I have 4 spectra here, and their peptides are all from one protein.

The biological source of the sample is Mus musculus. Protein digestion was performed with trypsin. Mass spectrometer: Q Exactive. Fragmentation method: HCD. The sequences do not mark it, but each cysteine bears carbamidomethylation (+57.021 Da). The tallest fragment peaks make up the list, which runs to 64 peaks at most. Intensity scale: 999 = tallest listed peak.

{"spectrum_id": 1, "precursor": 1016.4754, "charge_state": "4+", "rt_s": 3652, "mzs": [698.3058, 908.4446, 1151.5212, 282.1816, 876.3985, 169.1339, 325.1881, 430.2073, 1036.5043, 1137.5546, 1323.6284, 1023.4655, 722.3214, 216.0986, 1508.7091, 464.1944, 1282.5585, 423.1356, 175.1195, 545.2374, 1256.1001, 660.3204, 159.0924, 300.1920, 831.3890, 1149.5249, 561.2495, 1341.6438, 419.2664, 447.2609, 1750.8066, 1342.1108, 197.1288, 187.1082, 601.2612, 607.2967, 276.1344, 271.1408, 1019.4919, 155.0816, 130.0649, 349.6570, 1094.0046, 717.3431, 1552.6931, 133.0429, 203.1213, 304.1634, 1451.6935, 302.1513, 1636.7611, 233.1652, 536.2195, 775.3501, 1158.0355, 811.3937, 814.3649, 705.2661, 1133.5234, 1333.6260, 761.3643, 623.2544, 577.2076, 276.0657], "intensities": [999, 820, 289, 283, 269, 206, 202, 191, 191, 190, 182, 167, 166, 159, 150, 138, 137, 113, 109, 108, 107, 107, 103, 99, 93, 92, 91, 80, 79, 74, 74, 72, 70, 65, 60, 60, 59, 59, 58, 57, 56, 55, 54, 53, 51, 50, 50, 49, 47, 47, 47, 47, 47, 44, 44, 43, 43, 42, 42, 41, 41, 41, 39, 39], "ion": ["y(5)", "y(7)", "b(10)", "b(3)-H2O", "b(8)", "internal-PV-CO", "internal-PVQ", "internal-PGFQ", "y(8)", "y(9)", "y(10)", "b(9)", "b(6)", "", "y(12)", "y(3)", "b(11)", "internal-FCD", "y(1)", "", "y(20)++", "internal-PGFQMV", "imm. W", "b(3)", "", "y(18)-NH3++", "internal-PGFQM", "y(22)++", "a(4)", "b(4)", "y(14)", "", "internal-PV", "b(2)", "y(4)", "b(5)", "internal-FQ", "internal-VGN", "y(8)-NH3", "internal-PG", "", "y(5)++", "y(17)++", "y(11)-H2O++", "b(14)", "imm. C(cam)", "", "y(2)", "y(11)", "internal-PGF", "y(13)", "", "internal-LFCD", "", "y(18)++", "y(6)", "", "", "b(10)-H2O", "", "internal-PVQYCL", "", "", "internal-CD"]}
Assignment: VSLFCDPGFQMVGNPVQYCLNQGQWTQPLPHCER
Assignment confidence: secure, 99%
Not ruled out: none

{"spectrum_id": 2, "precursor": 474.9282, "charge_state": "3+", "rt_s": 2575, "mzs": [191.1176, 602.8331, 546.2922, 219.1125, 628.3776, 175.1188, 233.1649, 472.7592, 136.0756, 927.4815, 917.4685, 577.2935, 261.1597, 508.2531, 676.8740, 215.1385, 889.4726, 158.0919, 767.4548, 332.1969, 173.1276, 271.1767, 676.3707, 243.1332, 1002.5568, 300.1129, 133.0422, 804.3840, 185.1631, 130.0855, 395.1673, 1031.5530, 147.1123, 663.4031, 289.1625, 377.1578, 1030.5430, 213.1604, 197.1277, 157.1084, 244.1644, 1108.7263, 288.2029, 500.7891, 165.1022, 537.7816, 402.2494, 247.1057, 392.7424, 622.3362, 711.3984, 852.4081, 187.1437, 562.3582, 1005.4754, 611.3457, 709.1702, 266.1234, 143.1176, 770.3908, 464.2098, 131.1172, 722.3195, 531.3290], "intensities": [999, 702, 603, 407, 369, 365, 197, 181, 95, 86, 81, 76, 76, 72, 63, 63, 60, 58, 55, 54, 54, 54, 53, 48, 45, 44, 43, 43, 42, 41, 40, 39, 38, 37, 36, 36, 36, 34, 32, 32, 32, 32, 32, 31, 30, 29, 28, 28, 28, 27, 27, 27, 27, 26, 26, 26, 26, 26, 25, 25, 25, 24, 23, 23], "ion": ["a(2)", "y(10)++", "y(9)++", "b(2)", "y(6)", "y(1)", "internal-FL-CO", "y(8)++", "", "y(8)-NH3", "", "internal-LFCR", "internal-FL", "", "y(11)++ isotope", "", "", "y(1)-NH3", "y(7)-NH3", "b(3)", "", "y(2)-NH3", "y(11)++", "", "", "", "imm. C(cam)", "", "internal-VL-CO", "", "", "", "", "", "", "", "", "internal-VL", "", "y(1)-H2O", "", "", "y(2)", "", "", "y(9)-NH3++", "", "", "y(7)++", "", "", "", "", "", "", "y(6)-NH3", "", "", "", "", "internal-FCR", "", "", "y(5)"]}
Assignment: AFLFCRPGSVLR
Assignment confidence: secure, 99%
Not ruled out: none

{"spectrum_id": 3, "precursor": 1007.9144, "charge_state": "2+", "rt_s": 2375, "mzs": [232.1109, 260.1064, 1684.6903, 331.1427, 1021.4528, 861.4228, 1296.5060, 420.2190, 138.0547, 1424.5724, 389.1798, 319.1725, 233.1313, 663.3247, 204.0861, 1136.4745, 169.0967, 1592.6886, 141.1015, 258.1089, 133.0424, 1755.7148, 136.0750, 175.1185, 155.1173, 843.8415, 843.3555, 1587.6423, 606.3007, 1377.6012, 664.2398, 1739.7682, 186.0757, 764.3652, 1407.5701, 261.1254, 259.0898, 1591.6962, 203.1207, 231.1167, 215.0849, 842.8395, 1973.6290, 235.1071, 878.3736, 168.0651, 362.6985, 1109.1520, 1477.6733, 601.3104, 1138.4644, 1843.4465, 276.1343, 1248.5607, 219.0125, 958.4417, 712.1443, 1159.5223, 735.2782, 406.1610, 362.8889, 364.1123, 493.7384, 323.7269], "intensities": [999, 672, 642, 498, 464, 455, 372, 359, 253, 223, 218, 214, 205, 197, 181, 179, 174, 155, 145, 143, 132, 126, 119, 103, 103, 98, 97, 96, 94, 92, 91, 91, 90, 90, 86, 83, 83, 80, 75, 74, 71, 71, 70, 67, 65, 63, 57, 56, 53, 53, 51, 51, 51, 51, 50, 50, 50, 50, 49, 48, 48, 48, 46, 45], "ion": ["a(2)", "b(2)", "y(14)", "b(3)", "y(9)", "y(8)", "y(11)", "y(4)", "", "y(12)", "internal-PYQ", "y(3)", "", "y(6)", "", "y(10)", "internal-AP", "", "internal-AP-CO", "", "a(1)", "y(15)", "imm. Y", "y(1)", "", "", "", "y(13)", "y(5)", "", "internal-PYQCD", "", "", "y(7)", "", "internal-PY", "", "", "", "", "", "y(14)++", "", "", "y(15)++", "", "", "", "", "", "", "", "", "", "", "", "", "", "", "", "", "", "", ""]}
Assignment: CVAPYQCDCPTGWTGSR
Assignment confidence: secure, 99%
Not ruled out: none

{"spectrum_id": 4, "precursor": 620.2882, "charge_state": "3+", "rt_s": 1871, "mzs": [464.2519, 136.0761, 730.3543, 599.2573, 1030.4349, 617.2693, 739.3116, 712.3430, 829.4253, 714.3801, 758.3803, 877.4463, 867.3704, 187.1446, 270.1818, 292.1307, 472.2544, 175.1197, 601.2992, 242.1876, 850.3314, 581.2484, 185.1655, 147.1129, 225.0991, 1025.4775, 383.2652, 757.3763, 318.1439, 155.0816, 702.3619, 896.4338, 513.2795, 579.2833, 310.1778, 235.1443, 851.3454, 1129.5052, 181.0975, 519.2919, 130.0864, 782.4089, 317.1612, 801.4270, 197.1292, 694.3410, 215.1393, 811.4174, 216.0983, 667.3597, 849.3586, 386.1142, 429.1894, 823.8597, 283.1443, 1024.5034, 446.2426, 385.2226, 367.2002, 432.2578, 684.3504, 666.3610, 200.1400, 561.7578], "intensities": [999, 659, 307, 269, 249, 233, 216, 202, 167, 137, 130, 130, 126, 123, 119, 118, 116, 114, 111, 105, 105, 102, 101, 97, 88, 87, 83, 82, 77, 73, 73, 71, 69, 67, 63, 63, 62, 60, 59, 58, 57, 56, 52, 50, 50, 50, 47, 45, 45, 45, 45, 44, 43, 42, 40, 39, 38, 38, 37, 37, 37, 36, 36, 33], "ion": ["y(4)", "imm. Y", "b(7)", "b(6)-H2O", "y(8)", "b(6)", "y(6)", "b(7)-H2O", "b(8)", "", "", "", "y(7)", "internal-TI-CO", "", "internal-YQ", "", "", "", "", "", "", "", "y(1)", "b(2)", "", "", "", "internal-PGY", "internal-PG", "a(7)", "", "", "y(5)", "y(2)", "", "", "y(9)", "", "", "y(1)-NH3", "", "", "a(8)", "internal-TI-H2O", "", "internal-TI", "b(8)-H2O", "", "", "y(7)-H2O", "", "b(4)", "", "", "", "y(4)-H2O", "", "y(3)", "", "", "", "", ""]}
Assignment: HSFGSTIVYQCDPGYK
Assignment confidence: secure, 99%
Not ruled out: none

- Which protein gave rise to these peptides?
  Sushi, von Willebrand factor type A, EGF and pentraxin domain-containing protein 1 (Svep1, A2AVA0).